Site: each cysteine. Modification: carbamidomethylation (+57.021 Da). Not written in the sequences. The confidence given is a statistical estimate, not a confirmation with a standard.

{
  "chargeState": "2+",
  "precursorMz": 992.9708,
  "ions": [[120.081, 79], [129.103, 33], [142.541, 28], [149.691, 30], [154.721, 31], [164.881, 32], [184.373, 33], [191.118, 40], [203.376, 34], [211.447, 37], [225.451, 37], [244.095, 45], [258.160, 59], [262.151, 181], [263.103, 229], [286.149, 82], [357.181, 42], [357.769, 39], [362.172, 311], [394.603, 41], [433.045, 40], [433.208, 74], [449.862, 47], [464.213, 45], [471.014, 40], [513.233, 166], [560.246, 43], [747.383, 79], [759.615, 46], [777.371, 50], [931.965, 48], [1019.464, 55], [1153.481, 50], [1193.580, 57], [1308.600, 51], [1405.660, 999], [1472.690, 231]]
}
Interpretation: FDVAFPDNNFATEEQLK
ID confidence: 90%
Formula: C90H129N21O30 | Calculated mass: 1983.9214 Da | Precursor mass error: +2.8 ppm | Bonds covered: 7 of 16 | Protein match: DnaJ homolog subfamily A member 2-like (LOC113501015, A0A7E5WAV9) | Residues: 327-343 | Organism: Trichoplusia ni | Neutral mass: 1983.927 Da | Residues whose order the peaks leave open: F1-D2, N8-A11, T12-K17
Fragment annotation: {"immonium F": 120.081, "y_1-H2O": 129.103, "b_2": 263.103, "b_3": 362.172, "b_4": 433.208, "y_6": 747.383, "y_10": 1193.580, "y_11": 1308.600, "y_12": 1405.660}

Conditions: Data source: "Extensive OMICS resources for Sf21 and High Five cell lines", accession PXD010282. Organisms in this study: Spodoptera frugiperda and Trichoplusia ni. Conditions of this sample: strain: High Five; material: cells; extract: tryptic peptides, high pH reversed-phase prefractionated; method: MaxQuant Andromeda peak list, HCD FTMS. enzyme=trypsin. These are deconvoluted peaks, so an ion of higher charge, the precursor included, can appear at its 1+ m/z.